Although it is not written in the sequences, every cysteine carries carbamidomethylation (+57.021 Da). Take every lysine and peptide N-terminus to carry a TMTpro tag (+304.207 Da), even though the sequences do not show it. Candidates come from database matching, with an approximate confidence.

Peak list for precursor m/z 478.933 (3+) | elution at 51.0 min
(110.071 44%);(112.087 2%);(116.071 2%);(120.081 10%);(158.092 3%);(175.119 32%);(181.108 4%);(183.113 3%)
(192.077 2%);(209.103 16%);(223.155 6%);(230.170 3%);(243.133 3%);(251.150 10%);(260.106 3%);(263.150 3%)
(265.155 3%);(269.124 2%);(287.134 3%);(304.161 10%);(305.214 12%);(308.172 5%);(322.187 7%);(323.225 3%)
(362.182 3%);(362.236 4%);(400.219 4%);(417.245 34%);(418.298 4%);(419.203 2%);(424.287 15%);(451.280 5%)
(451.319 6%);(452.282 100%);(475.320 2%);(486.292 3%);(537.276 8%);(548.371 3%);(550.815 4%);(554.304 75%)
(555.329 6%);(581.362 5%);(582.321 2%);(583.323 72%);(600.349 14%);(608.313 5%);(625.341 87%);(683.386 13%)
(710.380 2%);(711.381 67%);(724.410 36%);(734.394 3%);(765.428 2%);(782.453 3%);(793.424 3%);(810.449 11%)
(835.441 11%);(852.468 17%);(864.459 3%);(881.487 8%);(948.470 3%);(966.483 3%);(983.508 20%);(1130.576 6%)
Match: FMQVAHLER [0.99]
Chemical formula: C58[13C]7H104N16[15N]2O16S | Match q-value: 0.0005 | Source protein: RNA helicase (Dhx15, D3ZD97) | Position in protein: 699-707 | Neutral mass: 1433.777 Da
What each peak is:
(110.071 44%) imm H;(112.087 2%) imm R-NH3;(116.071 2%) ?;(120.081 10%) imm F;(158.092 3%) y1-NH3+;(175.119 32%) y1+;(181.108 4%) int(AH-CO);(183.113 3%) ?
(192.077 2%) ?;(209.103 16%) int(AH);(223.155 6%) int(HL-CO);(230.170 3%) ?;(243.133 3%) int(LE);(251.150 10%) int(HL);(260.106 3%) int(MQ);(263.150 3%) ?
(265.155 3%) ?;(269.124 2%) ?;(287.134 3%) y2-NH3+;(304.161 10%) y2+;(305.214 12%) intact tag;(308.172 5%) int(VAH);(322.187 7%) int(AHL);(323.225 3%) ?
(362.182 3%) ?;(362.236 4%) ?;(400.219 4%) y3-NH3+;(417.245 34%) y3+;(418.298 4%) ?;(419.203 2%) ?;(424.287 15%) a1+;(451.280 5%) ?
(451.319 6%) ?;(452.282 100%) b1+;(475.320 2%) ?;(486.292 3%) ?;(537.276 8%) y4-NH3+;(548.371 3%) ?;(550.815 4%) ?;(554.304 75%) y4+
(555.329 6%) a2+;(581.362 5%) ?;(582.321 2%) ?;(583.323 72%) b2+;(600.349 14%) ?;(608.313 5%) y5-NH3+;(625.341 87%) y5+;(683.386 13%) a3+
(710.380 2%) ?;(711.381 67%) b3+;(724.410 36%) y6+;(734.394 3%) ?;(765.428 2%) ?;(782.453 3%) a4+;(793.424 3%) b4-NH3+;(810.449 11%) b4+
(835.441 11%) y7-NH3+;(852.468 17%) y7+;(864.459 3%) b5-NH3+;(881.487 8%) b5+;(948.470 3%) ?;(966.483 3%) y8-NH3+;(983.508 20%) y8+;(1130.576 6%) ?

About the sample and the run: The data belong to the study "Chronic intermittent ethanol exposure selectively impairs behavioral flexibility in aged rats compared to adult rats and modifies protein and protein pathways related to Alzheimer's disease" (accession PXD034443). The biological source of the sample is Rattus norvegicus. Experimental condition: material: hippocampus; time: aged (70 weeks old at start); tmt mix: ethanol gavage and water gavage rats; fraction: 10. Digested with trypsin. Spectra were acquired on Q Exactive HF.